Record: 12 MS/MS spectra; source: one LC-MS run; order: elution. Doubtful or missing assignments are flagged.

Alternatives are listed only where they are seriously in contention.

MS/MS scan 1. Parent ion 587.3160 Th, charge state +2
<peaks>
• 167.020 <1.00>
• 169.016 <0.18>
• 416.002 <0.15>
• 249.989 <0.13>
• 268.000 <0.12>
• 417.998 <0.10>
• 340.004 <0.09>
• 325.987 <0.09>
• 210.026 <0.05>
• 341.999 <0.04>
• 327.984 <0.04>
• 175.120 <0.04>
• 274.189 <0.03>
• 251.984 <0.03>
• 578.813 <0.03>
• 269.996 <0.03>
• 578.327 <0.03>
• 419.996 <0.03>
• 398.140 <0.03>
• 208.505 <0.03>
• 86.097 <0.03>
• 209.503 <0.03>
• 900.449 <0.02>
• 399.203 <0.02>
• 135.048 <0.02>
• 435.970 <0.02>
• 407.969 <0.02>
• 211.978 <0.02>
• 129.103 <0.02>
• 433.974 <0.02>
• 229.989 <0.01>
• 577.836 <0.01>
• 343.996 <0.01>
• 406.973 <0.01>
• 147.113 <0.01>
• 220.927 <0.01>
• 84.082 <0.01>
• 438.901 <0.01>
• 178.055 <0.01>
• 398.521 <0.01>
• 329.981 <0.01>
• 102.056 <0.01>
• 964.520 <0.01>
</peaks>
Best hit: RLAEAETEVR (prob. 60%)
Annotated peaks: 86.097 -> imm L/I, 102.056 -> imm E, 175.120 -> y1, 274.189 -> y2, 578.813 -> precursor-NH3²⁺, 900.449 -> b8

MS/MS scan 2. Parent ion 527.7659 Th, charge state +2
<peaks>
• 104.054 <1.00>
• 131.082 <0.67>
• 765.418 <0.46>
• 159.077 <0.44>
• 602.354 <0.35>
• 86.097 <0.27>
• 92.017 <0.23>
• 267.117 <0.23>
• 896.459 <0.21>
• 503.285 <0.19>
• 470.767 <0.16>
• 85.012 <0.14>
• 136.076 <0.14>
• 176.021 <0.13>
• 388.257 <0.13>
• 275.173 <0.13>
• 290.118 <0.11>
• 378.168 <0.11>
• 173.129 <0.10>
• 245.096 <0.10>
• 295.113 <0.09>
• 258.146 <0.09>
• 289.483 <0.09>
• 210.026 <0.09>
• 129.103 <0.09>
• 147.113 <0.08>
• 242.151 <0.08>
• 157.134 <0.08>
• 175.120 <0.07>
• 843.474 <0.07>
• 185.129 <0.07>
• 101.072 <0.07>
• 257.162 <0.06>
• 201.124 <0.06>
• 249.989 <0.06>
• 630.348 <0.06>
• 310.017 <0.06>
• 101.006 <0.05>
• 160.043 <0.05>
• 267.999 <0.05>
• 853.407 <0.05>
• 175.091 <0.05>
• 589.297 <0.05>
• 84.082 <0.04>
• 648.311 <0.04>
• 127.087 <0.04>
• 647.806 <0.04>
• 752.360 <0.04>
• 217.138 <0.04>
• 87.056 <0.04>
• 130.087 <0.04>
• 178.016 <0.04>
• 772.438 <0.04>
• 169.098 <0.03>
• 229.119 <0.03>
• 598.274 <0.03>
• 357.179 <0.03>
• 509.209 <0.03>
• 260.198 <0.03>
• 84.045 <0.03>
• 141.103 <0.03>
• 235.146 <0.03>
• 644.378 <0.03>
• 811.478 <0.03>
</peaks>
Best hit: SAMYVDLQK (prob. 99%)
Annotated peaks: 84.045 -> imm Q-NH3, 84.082 -> imm K-NH3, 86.097 -> imm L/I, 101.072 -> imm Q, 104.054 -> imm M, 129.103 -> y1-H2O, 130.087 -> y1-NH3, 131.082 -> a2, 136.076 -> imm Y, 147.113 -> y1, 159.077 -> b2, 201.124 -> DL-CO internal, 229.119 -> DL internal, 242.151 -> LQ internal, 257.162 -> y2-H2O, 258.146 -> y2-NH3, 267.117 -> MY-CO internal, 275.173 -> y2, 290.118 -> b3, 295.113 -> MY internal, 357.179 -> DLQ internal, 378.168 -> YVD internal, 388.257 -> y3, 503.285 -> y4, 509.209 -> MYVD internal, 602.354 -> y5, 765.418 -> y6, 896.459 -> y7

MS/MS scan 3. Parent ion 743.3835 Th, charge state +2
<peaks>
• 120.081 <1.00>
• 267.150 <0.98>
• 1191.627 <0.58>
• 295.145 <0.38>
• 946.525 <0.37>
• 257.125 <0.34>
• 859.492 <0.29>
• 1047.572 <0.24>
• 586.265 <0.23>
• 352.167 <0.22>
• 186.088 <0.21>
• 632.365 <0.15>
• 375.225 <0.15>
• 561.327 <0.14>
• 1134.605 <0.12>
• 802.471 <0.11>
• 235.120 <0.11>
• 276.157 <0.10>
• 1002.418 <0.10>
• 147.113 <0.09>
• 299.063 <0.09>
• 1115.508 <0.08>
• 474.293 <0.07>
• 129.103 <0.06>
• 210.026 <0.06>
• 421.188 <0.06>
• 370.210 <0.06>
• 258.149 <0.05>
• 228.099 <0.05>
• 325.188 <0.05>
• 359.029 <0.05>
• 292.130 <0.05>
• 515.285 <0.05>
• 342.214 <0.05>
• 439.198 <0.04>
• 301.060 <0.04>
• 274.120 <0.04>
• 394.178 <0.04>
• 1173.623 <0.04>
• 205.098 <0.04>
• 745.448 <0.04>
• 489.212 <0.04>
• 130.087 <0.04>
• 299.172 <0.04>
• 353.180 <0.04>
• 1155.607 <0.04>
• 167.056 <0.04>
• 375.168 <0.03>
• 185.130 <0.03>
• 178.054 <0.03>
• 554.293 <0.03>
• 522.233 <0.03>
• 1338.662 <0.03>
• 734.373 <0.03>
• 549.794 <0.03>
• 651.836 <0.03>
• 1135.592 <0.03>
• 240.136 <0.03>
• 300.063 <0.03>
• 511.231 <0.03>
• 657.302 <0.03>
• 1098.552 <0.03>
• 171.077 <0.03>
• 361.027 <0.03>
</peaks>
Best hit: FFGSTSGGLASVVEK (prob. 99%)
Annotated peaks: 120.081 -> imm F, 129.103 -> y1-H2O, 130.087 -> y1-NH3, 147.113 -> y1, 185.130 -> LA internal, 205.098 -> FG internal, 258.149 -> y2-H2O, 267.150 -> a2, 274.120 -> FGS-H2O internal, 276.157 -> y2, 292.130 -> FGS internal, 295.145 -> b2, 299.172 -> GGLA internal, 352.167 -> b3, 375.225 -> y3, 421.188 -> b4-H2O, 439.198 -> b4, 474.293 -> y4, 515.285 -> y11-H2O²⁺, 522.233 -> b5-H2O, 561.327 -> y5, 632.365 -> y6, 734.373 -> precursor-H2O²⁺, 745.448 -> y7, 802.471 -> y8, 859.492 -> y9, 946.525 -> y10, 1047.572 -> y11, 1134.605 -> y12, 1173.623 -> y13-H2O, 1191.627 -> y13

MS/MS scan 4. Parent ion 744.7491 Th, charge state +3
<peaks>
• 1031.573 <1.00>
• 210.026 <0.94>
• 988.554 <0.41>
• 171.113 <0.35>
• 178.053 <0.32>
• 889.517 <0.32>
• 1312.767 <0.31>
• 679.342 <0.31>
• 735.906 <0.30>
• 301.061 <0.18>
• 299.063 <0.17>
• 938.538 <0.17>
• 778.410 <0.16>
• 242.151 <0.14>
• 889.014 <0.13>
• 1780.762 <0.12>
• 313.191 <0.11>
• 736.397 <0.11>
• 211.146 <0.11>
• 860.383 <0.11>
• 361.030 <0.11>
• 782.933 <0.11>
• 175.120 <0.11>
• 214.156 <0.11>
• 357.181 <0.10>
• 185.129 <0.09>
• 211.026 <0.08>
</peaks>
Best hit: AVGEVLVDHPKVPLVSATGSTR (prob. 90%)
Annotated peaks: 171.113 -> b2, 175.120 -> y1, 211.146 -> PL internal, 357.181 -> b4, 679.342 -> y7, 778.410 -> y8, 782.933 -> y15²⁺, 889.014 -> y17²⁺, 938.538 -> y18²⁺, 988.554 -> y10, 1031.573 -> y20²⁺, 1312.767 -> y13

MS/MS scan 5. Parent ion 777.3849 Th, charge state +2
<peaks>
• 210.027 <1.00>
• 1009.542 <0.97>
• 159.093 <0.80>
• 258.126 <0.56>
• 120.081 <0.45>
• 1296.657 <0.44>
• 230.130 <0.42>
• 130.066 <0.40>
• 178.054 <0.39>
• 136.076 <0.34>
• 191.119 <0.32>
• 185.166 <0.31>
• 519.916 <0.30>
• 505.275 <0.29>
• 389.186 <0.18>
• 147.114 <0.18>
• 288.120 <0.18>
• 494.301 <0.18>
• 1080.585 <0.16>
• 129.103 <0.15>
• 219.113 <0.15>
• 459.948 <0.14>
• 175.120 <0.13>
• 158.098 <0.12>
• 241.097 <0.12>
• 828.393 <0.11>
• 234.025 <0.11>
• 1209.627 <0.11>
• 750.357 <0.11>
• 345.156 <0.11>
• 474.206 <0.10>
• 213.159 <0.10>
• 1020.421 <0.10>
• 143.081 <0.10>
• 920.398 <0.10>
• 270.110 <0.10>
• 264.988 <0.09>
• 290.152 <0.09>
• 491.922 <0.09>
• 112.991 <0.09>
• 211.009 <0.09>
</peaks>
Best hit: WASEAPDGFVYALK (prob. 90%)
Annotated peaks: 120.081 -> imm F, 129.103 -> y1-H2O, 136.076 -> imm Y, 147.114 -> y1, 159.093 -> imm W, 230.130 -> a2, 258.126 -> b2, 270.110 -> PDG internal, 288.120 -> ASE internal, 345.156 -> b3, 474.206 -> b4, 494.301 -> y4, 505.275 -> y9²⁺, 1009.542 -> y9, 1080.585 -> y10, 1209.627 -> y11, 1296.657 -> y12

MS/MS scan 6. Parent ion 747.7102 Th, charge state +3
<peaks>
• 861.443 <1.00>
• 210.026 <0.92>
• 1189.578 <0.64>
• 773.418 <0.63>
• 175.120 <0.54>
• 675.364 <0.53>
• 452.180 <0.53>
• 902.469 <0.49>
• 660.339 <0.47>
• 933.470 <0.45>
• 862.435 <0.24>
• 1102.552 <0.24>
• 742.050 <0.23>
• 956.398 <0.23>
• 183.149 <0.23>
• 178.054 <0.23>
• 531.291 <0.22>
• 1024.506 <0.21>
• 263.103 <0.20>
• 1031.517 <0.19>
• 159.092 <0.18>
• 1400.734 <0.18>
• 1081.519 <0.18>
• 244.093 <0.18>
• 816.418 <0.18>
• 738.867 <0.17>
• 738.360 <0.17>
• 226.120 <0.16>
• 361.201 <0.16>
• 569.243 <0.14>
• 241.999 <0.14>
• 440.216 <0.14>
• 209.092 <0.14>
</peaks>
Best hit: FDISHNKPISAEELEQVER (prob. 99%)
Annotated peaks: 175.120 -> y1, 263.103 -> b2, 531.291 -> y4, 660.339 -> y5, 742.050 -> precursor-NH3³⁺, 773.418 -> y6, 902.469 -> y7, 933.470 -> y16²⁺, 1031.517 -> y8, 1102.552 -> y9, 1189.578 -> y10

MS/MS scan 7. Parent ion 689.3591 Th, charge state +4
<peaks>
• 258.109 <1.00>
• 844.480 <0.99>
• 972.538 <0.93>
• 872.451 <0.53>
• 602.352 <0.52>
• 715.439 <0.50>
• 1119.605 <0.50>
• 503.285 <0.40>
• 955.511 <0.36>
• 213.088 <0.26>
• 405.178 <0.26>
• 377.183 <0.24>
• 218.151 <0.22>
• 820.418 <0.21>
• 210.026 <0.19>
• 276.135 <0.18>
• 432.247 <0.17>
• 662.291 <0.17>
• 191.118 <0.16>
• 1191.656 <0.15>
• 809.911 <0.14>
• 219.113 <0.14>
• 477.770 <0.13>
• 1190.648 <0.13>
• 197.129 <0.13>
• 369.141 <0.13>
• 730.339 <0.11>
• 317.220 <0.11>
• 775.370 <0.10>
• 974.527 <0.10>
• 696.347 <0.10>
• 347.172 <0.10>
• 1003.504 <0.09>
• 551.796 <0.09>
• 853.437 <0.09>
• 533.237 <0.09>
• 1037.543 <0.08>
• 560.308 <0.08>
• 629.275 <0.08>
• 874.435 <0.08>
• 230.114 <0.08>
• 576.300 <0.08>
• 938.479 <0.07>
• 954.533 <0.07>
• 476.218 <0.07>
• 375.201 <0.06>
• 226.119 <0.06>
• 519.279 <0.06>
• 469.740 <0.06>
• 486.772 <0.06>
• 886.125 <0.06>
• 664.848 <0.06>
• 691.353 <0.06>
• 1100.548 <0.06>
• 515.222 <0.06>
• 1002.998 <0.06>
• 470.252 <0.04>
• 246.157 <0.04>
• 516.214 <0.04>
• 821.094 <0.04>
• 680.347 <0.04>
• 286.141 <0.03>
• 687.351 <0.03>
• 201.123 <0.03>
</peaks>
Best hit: VPVFIGHSEAVNIEFDKPITADEAR (prob. 90%)
Annotated peaks: 197.129 -> b2, 246.157 -> y2, 375.201 -> y3, 519.279 -> b10²⁺, 696.347 -> y12²⁺, 809.911 -> y14²⁺, 853.437 -> y23³⁺, 872.451 -> y8, 1002.998 -> y18²⁺, 1003.504 -> y18²⁺ iso1, 1037.543 -> b10

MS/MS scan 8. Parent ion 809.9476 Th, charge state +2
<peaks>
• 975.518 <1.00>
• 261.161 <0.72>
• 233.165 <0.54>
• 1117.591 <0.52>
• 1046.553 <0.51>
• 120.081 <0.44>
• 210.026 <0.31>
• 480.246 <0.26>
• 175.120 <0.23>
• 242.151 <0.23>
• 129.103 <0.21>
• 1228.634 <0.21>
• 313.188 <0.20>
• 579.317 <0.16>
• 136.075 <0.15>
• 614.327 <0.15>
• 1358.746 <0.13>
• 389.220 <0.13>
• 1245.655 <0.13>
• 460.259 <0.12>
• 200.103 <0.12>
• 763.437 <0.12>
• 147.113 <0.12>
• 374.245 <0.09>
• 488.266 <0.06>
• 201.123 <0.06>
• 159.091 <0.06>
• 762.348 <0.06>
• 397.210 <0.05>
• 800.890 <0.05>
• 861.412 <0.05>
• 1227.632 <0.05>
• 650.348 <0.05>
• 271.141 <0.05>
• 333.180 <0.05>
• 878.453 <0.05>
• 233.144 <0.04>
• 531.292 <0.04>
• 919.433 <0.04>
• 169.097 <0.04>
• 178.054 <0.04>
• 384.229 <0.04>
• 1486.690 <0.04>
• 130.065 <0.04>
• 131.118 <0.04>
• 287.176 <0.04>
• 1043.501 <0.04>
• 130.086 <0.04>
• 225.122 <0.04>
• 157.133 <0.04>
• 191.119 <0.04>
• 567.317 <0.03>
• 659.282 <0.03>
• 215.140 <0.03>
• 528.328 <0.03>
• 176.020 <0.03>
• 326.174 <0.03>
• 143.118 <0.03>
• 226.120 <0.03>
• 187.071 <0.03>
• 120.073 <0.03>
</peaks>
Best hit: LFIQAAPDLAVFGEK (prob. 99%)
Annotated peaks: 120.081 -> imm F, 129.103 -> y1-H2O, 130.086 -> y1-NH3, 147.113 -> y1, 169.097 -> AP internal, 187.071 -> GE internal, 200.103 -> QA internal, 233.165 -> a2, 242.151 -> IQ internal, 261.161 -> b2, 271.141 -> QAA internal, 313.188 -> IQA internal, 326.174 -> PDL internal, 333.180 -> y3, 374.245 -> b3, 389.220 -> FIQ internal, 397.210 -> APDL internal, 460.259 -> FIQA internal, 480.246 -> y4, 488.266 -> y9²⁺, 579.317 -> y5, 614.327 -> y12-H2O²⁺, 650.348 -> y6, 763.437 -> y7, 878.453 -> y8, 975.518 -> y9, 1046.553 -> y10, 1117.591 -> y11, 1227.632 -> y12-H2O, 1228.634 -> y12-NH3, 1245.655 -> y12, 1358.746 -> y13

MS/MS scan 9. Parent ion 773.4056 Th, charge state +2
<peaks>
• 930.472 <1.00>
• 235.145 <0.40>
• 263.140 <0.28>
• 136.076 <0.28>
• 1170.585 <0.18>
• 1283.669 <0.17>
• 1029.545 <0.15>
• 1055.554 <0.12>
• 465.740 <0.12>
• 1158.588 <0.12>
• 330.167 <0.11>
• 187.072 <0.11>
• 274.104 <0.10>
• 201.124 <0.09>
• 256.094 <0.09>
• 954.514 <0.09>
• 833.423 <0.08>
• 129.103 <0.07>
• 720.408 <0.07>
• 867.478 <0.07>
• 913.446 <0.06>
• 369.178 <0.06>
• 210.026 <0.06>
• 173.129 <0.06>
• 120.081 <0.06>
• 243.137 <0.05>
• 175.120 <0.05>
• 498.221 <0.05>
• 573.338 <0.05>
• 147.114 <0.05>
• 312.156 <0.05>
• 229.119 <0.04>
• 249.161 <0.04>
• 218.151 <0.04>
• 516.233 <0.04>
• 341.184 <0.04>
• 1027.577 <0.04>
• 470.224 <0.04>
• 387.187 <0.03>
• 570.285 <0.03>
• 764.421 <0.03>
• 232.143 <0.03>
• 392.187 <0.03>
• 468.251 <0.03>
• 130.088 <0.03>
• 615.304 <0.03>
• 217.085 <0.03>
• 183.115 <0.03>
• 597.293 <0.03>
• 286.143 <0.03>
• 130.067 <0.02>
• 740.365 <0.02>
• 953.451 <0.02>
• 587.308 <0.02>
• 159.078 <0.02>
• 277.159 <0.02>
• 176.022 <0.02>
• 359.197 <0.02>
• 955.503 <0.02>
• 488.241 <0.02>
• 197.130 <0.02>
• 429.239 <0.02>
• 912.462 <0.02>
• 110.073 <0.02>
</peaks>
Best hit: VYLDTSFFNQLAK (prob. 90%)
Annotated peaks: 120.081 -> imm F, 129.103 -> y1-H2O, 130.088 -> y1-NH3, 136.076 -> imm Y, 147.114 -> y1, 201.124 -> y2-NH3, 218.151 -> y2, 235.145 -> a2, 263.140 -> b2, 312.156 -> LDT-H2O internal, 330.167 -> LDT internal, 392.187 -> YLD internal, 573.338 -> y5, 720.408 -> y6, 867.478 -> y7, 954.514 -> y8, 1055.554 -> y9, 1170.585 -> y10, 1283.669 -> y11
Probable second peptide in the scan: GESLEVPPLWMMR (2+, m/z 772.88): 175.120 -> y1, 187.072 -> b2, 274.104 -> b3, 387.187 -> b4, 516.233 -> b5, 615.304 -> b6, 833.423 -> y6, 930.472 -> y7, 1029.545 -> y8, 1158.588 -> y9

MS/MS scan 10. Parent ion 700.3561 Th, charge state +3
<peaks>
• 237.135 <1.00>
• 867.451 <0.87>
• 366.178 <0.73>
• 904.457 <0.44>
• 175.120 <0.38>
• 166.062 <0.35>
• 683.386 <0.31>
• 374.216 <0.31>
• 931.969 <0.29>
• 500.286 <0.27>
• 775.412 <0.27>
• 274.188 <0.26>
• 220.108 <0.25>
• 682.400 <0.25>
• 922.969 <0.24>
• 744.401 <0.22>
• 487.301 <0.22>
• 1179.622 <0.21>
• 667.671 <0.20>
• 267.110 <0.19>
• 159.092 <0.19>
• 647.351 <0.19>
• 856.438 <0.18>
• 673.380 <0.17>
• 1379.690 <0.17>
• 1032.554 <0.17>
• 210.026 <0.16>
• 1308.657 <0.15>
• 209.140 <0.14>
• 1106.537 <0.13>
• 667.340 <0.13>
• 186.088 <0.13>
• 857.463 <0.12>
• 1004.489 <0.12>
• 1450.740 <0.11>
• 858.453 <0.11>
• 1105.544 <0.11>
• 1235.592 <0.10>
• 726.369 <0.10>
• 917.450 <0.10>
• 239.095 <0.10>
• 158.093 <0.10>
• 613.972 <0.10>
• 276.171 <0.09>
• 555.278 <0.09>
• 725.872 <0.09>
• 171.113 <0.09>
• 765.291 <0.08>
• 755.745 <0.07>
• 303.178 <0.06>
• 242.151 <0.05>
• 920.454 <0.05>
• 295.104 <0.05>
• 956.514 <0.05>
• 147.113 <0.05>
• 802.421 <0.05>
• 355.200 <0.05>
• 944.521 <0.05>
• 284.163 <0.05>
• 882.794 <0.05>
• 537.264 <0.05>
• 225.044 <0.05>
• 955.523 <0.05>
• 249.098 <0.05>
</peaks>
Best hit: VHEPSVAAEFKEQFPEVR (prob. 99%)
Annotated peaks: 158.093 -> y1-NH3, 171.113 -> VA internal, 175.120 -> y1, 209.140 -> a2, 237.135 -> b2, 242.151 -> VAA internal, 249.098 -> HE-H2O internal, 267.110 -> HE internal, 274.188 -> y2, 276.171 -> FK internal, 284.163 -> PSV internal, 355.200 -> PSVA internal, 366.178 -> b3, 500.286 -> y4, 555.278 -> PSVAAE internal, 647.351 -> y5, 667.340 -> y17³⁺, 667.671 -> y17³⁺ iso1, 725.872 -> y12²⁺, 726.369 -> y12²⁺ iso1, 775.412 -> y6, 858.453 -> y15-H2O²⁺, 867.451 -> y15²⁺, 904.457 -> y7, 920.454 -> b9, 922.969 -> y16-H2O²⁺, 931.969 -> y16²⁺, 1032.554 -> y8, 1179.622 -> y9, 1308.657 -> y10, 1379.690 -> y11, 1450.740 -> y12
Probable second peptide in the scan: NADFEGMVETSDEWIAQR (3+, m/z 699.98): 186.088 -> b2, 303.178 -> y2, 374.216 -> y3, 487.301 -> y4, 673.380 -> y5, 765.291 -> b7, 802.421 -> y6, 917.450 -> y7, 1004.489 -> y8

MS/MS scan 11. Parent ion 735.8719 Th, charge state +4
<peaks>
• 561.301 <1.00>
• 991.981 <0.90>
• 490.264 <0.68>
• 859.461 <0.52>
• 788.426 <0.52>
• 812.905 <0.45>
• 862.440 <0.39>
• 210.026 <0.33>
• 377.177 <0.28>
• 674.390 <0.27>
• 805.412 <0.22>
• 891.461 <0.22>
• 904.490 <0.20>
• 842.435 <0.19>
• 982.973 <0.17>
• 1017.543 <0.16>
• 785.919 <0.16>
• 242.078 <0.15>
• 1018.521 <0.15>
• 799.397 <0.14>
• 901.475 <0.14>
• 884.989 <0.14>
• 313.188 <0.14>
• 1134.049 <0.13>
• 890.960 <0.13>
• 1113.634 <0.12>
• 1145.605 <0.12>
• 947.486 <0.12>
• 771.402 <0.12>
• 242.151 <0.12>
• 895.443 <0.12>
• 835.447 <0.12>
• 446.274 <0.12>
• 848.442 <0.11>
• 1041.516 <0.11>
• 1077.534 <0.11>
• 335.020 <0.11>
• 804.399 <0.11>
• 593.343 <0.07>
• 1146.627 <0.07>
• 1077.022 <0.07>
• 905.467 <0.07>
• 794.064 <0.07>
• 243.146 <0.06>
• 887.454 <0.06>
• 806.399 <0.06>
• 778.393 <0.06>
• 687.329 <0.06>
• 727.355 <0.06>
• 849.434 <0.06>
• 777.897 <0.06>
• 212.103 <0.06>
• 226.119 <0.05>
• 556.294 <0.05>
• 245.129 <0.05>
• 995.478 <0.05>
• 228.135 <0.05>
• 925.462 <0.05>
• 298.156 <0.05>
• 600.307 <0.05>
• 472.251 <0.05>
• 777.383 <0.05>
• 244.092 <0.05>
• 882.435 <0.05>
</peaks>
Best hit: KNPAETFLIEGHTDAVGSDVANLALSDR (prob. 90%)
Annotated peaks: 212.103 -> NP internal, 226.119 -> b2-NH3, 228.135 -> NL internal, 243.146 -> b2, 377.177 -> y3, 472.251 -> y4-H2O, 490.264 -> y4, 561.301 -> y5, 600.307 -> y12-H2O²⁺, 674.390 -> y6, 771.402 -> y7-NH3, 777.383 -> b14²⁺, 788.426 -> y7, 794.064 -> b23³⁺, 804.399 -> b15-NH3²⁺, 812.905 -> b15²⁺, 842.435 -> y8-NH3, 859.461 -> y8, 862.440 -> b16²⁺, 882.435 -> b17-NH3²⁺, 890.960 -> b17²⁺, 891.461 -> b17²⁺ iso1, 901.475 -> b8, 925.462 -> b18-H2O²⁺, 982.973 -> b19-H2O²⁺, 991.981 -> b19²⁺, 1041.516 -> b20²⁺, 1077.022 -> b21²⁺, 1134.049 -> b22²⁺

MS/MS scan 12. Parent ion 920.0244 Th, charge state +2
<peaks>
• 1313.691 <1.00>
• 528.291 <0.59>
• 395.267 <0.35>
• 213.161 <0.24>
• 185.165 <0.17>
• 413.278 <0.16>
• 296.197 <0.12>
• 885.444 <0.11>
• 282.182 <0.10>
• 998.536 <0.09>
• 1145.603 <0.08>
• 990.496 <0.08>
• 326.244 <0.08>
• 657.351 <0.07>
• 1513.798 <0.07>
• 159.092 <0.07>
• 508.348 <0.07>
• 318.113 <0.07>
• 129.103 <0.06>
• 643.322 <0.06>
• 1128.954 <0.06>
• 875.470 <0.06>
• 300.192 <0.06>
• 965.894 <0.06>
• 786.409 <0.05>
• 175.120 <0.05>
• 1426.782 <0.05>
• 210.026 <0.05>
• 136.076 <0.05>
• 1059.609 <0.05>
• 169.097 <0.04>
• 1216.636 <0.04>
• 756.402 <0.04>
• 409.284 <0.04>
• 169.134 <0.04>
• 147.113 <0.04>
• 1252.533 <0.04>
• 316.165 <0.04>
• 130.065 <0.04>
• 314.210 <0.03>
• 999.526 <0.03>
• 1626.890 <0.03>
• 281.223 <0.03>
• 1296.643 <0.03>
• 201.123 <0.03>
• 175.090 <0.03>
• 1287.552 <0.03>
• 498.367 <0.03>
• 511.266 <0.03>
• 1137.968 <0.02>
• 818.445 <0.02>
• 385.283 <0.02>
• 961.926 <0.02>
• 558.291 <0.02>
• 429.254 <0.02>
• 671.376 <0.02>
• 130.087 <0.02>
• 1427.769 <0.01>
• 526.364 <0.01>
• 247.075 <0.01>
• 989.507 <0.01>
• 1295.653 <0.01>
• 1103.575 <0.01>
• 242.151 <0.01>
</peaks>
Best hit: VILSLPAFLELDPQQR (prob. 99%)
Annotated peaks: 169.097 -> PA internal, 175.120 -> y1, 185.165 -> a2, 201.123 -> LS internal, 213.161 -> b2, 282.182 -> LPA internal, 296.197 -> ILS-H2O internal, 314.210 -> ILS internal, 316.165 -> PAF internal, 326.244 -> b3, 385.283 -> a4, 395.267 -> b4-H2O, 413.278 -> b4, 429.254 -> LPAF internal, 498.367 -> a5, 508.348 -> b5-H2O, 511.266 -> y4-NH3, 526.364 -> b5, 528.291 -> y4, 558.291 -> PAFLE internal, 643.322 -> y5, 657.351 -> y11²⁺, 671.376 -> PAFLEL internal, 756.402 -> y6, 885.444 -> y7, 998.536 -> y8, 1145.603 -> y9, 1216.636 -> y10, 1296.643 -> y11-NH3, 1313.691 -> y11, 1426.782 -> y12, 1513.798 -> y13, 1626.890 -> y14

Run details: The digest was prepared with trypsin. Instrument = Q Exactive.